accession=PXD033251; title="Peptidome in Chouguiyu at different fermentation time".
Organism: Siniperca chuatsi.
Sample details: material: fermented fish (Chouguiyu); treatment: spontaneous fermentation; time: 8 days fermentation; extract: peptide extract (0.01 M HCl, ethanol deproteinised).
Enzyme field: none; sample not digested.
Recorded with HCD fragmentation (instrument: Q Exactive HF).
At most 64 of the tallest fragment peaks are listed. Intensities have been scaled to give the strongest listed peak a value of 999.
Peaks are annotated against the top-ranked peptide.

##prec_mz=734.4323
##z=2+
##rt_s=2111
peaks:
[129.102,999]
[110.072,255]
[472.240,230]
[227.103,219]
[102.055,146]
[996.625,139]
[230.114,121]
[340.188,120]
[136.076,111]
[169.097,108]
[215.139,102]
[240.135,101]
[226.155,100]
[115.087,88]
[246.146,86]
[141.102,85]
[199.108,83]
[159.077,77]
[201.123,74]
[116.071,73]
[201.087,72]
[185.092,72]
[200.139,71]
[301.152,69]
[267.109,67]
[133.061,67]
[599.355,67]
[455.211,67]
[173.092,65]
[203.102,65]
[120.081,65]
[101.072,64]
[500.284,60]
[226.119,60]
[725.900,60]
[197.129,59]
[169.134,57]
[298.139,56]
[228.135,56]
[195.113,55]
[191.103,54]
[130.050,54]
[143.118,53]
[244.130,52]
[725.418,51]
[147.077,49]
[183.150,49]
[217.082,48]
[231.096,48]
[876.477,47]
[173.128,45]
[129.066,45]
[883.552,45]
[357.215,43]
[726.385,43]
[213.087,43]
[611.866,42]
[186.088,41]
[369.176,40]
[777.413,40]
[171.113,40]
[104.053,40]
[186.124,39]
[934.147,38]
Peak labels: 133.061: y1 +N; 246.146: y2 +L; 472.240: y4 +PE; 159.077: b2 +TG; 230.114: b3 +A; 301.152: b4 +A; 500.284: b6 +KA; 599.355: b7 +V; 996.625: b11; 611.866: b13²⁺ +PE; 228.135: y2-H2O; 455.211: y4-NH3; 102.055: imm E
Proposed sequence: TGAAKAVGKVIPELN, firm, 99%
PTMs: none; Monoisotopic mass: 1466.8457 Da; Precursor mass error: +3.0 ppm; Share of listed intensity explained: 22%; Bond coverage: 8 of 14; Source protein: Glyceraldehyde-3-phosphate dehydrogenase (D7RF66); Observed mass: 1466.850 Da; Order taken from the database: T1-G2, K5-A6, G8-I11, P12-E13